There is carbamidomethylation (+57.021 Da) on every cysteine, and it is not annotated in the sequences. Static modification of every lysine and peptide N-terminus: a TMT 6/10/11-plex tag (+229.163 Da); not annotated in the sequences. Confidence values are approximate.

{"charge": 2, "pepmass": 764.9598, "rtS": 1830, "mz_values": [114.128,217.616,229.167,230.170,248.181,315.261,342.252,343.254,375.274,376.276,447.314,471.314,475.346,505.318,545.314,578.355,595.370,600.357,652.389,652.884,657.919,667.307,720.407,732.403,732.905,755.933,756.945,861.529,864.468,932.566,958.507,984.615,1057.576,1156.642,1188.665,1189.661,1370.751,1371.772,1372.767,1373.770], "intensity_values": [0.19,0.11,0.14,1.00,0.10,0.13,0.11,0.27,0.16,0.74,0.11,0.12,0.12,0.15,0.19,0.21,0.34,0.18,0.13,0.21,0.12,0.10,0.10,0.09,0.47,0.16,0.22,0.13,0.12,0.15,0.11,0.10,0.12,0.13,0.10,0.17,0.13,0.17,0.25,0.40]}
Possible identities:
* TVDLSSHLAK (confidence 0.90)
Mods: only the fixed ones
Elemental formula: C62[13C]8H119N15[15N]2O20
Bonds covered: 3 of 9
Taxon: Rattus norvegicus
Stretches of unproven order: T1-D3, L4-L8
Ion assignments: 230.170 = cleaved tag, 376.276 = y1, 447.314 = y2, 545.314 = b3, 984.615 = y7

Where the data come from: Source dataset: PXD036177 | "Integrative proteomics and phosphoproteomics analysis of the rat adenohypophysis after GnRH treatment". The biological source of the sample is Rattus norvegicus. Sample conditions: material: adenohypophysis; multiplexed conditions: negative control and GnRH (gonadorelin) treated. Peptides were produced with trypsin as the protease. Recorded with HCD fragmentation (instrument: Q Exactive HF).